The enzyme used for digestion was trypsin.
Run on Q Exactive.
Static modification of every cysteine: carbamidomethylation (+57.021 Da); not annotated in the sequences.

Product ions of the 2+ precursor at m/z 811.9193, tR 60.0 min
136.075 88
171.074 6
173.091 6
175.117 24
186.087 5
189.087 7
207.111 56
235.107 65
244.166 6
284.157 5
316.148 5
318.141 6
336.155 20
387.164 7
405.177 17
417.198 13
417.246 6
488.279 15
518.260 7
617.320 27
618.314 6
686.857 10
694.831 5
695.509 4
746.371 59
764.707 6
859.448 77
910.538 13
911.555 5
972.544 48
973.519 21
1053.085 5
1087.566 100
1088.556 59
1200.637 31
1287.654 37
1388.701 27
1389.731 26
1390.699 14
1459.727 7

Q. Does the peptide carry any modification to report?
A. No, none to report.

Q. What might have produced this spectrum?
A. YATSLDLLEEAIER - 0.99

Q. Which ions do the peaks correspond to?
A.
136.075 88 imm Y
171.074 6 TS-H2O internal
173.091 6 AT internal
175.117 24 y1
186.087 5 ?
189.087 7 TS internal
207.111 56 a2
235.107 65 b2
244.166 6 ?
284.157 5 ?
316.148 5 SLD internal
318.141 6 b3-H2O
336.155 20 b3
387.164 7 ?
405.177 17 b4-H2O
417.198 13 TSLD internal
417.246 6 y3
488.279 15 y4
518.260 7 b5-H2O
617.320 27 y5
618.314 6 ?
686.857 10 ?
694.831 5 ?
695.509 4 ?
746.371 59 y6
764.707 6 ?
859.448 77 y7
910.538 13 ?
911.555 5 ?
972.544 48 y8
973.519 21 ?
1053.085 5 ?
1087.566 100 y9
1088.556 59 ?
1200.637 31 y10
1287.654 37 y11
1388.701 27 y12
1389.731 26 ?
1390.699 14 ?
1459.727 7 ?

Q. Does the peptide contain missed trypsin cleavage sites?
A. It has none.

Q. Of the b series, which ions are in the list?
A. b2 and b3.

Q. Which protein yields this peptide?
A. Aspartate aminotransferase (aspB, P53001), residues 371 to 384.

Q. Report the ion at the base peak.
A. m/z 1087.566 is assigned as y9, that is, the last 9 residues (DLLEEAIER), charge 1+.